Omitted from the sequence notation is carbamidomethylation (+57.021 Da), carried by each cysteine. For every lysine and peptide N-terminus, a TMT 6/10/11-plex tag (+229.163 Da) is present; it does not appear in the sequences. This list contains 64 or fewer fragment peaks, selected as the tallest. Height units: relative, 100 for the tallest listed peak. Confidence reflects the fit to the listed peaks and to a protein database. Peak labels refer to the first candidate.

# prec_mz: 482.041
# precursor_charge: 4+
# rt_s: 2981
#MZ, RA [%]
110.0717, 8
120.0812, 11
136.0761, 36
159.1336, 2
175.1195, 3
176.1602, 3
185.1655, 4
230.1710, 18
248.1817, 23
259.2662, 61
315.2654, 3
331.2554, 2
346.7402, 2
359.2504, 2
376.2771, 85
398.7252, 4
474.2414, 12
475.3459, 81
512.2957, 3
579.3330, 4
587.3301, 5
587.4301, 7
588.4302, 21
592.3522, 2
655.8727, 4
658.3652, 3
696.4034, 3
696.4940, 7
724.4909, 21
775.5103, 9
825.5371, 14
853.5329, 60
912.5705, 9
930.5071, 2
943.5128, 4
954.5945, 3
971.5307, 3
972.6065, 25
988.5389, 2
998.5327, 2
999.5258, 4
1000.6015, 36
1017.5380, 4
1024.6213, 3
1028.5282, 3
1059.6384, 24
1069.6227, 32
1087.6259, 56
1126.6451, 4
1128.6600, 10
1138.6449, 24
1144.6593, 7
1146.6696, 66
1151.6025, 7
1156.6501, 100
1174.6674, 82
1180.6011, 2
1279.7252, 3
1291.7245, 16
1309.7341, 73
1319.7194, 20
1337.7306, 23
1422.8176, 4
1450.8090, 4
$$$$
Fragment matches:
* 376.28 = y1
* 475.35 = y2
* 588.43 = y3
* 587.43 = b1
* 724.49 = b2
* 853.53 = b3
* 1000.60 = b4
* 1087.63 = b5
* 1174.67 = b6
* 1337.73 = b7
* 1450.81 = b8
* 359.25 = y1-NH3
* 1069.62 = b5-H2O
* 1156.65 = b6-H2O
* 1319.72 = b7-H2O
* 696.49 = a2
* 825.54 = a3
* 972.61 = a4
* 1059.64 = a5
* 1146.67 = a6
* 1309.73 = a7
* 1422.82 = a8
* 110.07 = immonium H
* 120.08 = immonium F
* 136.08 = immonium Y
* 230.17 = intact tag
Proposed peptide: KHEFSSYLVK [almost certain, 99%]
Theoretical neutral mass: 1924.1391 Da; Explained intensity: 78%; Backbone bonds with an ion: 9 of 9

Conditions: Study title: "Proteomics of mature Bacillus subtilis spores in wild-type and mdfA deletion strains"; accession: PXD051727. The sample was prepared from Bacillus subtilis PY79. Sample details: strain: PY79; material: mature spores; extract: high pH reversed-phase peptide fraction; fraction: 7. Digestion of the proteins employed trypsin. Acquisition was done on Orbitrap Fusion.